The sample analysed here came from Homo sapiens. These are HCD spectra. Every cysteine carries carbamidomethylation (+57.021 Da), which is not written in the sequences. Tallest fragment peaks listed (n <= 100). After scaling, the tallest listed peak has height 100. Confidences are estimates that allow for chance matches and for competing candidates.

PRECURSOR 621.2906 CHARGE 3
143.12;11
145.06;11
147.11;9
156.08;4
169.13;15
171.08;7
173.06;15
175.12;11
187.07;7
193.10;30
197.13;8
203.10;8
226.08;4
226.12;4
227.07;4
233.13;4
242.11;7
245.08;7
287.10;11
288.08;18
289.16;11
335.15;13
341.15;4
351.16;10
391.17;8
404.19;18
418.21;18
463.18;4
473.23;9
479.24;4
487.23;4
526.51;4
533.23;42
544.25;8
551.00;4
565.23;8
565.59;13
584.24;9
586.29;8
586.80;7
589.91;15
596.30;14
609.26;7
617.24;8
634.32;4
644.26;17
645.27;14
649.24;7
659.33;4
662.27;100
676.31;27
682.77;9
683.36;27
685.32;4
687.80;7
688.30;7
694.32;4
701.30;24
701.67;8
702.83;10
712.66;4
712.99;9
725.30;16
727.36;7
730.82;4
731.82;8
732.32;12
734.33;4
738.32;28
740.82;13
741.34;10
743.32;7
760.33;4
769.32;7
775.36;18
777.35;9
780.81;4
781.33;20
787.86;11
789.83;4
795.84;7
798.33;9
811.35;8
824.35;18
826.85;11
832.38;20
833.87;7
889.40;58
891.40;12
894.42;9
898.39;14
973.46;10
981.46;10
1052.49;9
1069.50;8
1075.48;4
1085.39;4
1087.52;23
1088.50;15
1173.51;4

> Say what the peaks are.
175.12 y(1), 289.16 y(2), 418.21 y(3), 533.23 y(4), 662.27 y(5), 775.36 y(6), 832.38 y(7), 889.40 y(8), 769.32 y(14)++, 197.13 b(2), 973.46 b(9), 487.23 b(9)++, 1087.52 b(11), 544.25 b(11)++, 644.26 y(5)-H2O, 1069.50 b(11)-H2O, 169.13 a(2), 463.18 PYSD internal

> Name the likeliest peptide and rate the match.
PVKPYSDGEGGIEDENR
Conf.: 99%